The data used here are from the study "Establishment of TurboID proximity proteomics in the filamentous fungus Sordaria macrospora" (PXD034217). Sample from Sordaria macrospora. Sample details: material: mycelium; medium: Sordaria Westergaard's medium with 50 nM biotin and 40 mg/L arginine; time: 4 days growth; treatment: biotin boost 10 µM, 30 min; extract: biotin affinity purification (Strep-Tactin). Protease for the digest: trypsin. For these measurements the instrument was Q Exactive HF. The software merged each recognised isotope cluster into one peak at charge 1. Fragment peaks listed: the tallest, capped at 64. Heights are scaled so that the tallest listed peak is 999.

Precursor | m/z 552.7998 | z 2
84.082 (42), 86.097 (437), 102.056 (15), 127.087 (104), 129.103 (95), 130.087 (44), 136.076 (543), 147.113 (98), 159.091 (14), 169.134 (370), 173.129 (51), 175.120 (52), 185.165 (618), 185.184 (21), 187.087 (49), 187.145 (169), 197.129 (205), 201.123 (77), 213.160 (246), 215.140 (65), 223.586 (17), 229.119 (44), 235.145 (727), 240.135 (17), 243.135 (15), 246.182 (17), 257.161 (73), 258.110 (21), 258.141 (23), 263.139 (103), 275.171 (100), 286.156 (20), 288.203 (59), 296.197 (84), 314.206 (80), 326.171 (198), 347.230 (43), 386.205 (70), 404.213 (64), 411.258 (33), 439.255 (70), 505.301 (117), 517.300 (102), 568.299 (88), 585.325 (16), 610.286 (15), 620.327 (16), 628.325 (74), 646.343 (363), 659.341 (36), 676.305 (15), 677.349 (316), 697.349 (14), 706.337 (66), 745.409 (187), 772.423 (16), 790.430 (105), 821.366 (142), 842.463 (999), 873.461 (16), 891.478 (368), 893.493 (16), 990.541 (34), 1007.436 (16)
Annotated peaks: 842.463 = y7 | 235.145 = a2 | 136.076 = imm. Y | 86.097 = imm. L/I | 169.134 = int VP-CO | 646.343 = y5 | 197.129 = int VP | 326.171 = int PVE | 745.409 = y6 | 263.139 = b2 | 517.300 = y4 | 275.171 = y2 | 147.113 = y1 | 129.103 = y1-H2O | 568.299 = int PVEIE | 296.197 = int VPV | 201.123 = int VE-CO | 628.325 = y5-H2O | 257.161 = y2-H2O | 386.205 = y3-H2O | 439.255 = int PVEI | 215.140 = int EI-CO | 404.213 = y3 | 130.087 = y1-NH3 | 229.119 = int VE | 84.082 = imm. K-NH3 | 258.110 = int EQ | 102.056 = imm. E | 243.135 = int EI
Peptide call: YVPVEIEQK [almost certain, 99%]
Calculated monoisotopic mass: 1103.5863 Da | Precursor mass error: -1.1 ppm | Backbone bonds with an ion: 7 of 8 | Protein's organism: Sordaria macrospora | Observed mass: 1103.585 Da